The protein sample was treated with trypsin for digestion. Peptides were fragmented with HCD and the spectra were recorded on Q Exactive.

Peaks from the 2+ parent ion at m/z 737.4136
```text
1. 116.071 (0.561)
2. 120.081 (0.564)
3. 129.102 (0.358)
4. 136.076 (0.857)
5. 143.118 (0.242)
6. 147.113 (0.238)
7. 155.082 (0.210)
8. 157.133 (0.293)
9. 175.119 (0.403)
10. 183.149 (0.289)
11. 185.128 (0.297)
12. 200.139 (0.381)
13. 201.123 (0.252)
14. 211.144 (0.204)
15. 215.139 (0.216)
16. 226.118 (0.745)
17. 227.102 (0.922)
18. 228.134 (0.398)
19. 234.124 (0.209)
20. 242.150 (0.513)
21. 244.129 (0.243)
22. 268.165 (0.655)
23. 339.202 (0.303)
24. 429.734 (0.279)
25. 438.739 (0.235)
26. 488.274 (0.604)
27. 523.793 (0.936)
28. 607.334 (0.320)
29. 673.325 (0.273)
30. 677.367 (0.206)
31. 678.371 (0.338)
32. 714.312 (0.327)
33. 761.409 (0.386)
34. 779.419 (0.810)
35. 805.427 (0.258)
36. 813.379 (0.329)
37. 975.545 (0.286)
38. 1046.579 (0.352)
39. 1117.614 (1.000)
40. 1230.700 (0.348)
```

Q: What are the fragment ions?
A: 116.071 (y1), 244.129 (y2), 607.334 (b5), 678.371 (b6), 779.419 (b7), 438.739 (b8^2), 975.545 (b9), 488.274 (b9^2), 1046.579 (b10), 523.793 (b10^2), 1117.614 (b11), 1230.700 (b12), 226.118 (y2-H2O), 227.102 (y2-NH3), 339.202 (y3-H2O), 761.409 (b7-H2O), 429.734 (b8-H2O^2), 157.133 (internal IA-CO), 185.128 (internal IA), 242.150 (internal IQ), 268.165 (internal PVA)

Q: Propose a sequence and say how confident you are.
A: HGWLIATPVAAIQP, 0.99